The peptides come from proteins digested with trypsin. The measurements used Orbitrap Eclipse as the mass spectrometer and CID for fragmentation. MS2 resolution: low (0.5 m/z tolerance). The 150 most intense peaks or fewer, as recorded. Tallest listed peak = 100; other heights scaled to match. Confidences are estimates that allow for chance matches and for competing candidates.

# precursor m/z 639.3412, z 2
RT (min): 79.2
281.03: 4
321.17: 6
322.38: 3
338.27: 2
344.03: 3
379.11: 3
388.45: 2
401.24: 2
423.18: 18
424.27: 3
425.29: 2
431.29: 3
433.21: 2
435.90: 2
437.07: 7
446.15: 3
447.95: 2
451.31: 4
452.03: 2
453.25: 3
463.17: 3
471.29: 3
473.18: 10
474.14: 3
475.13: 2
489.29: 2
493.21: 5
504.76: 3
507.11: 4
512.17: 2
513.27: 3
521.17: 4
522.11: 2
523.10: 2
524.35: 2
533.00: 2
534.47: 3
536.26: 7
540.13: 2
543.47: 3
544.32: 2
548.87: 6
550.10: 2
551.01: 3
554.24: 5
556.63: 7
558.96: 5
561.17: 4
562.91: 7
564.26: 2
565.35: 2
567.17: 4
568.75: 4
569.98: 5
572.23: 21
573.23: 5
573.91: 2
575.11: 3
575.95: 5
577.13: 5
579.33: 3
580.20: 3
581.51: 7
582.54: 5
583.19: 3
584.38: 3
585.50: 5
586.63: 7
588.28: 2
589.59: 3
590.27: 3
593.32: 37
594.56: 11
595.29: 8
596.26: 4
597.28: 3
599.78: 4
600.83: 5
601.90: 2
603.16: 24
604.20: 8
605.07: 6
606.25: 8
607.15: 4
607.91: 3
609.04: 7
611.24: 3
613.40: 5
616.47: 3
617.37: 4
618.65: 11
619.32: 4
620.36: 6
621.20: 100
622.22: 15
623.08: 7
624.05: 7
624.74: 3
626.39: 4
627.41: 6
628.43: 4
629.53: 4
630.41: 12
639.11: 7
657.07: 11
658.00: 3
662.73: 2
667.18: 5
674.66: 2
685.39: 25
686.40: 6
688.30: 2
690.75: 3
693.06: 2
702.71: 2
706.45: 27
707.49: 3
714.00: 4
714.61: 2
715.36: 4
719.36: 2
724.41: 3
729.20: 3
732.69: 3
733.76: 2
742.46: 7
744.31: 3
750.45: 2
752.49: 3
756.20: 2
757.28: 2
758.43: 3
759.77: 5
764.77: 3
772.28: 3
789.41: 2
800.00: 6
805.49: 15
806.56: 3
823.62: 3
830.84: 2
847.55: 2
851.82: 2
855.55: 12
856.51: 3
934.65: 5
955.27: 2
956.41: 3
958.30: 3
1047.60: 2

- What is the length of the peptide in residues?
  11 residues.

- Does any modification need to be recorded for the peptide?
  The answer is no.

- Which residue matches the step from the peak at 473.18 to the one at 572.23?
  Between the peaks lies a gap of 99.05, matching valine (V), for which the residue mass is 99.07.

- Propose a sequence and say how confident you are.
  - DDLEVIGLTFR	almost certain

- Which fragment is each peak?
  y3 423.18, y3 iso1 424.27, b4 473.18, b4 iso1 474.14, y4 536.26, b5-H2O 554.24, b5 572.23, b5 iso1 573.23, y5 593.32, parent-H2O++ 630.41, b6 685.39, b6 iso1 686.40, y6 706.45, y6 iso1 707.49, y7 805.49, y7 iso1 806.56, b8 855.55, b8 iso1 856.51, b9 956.41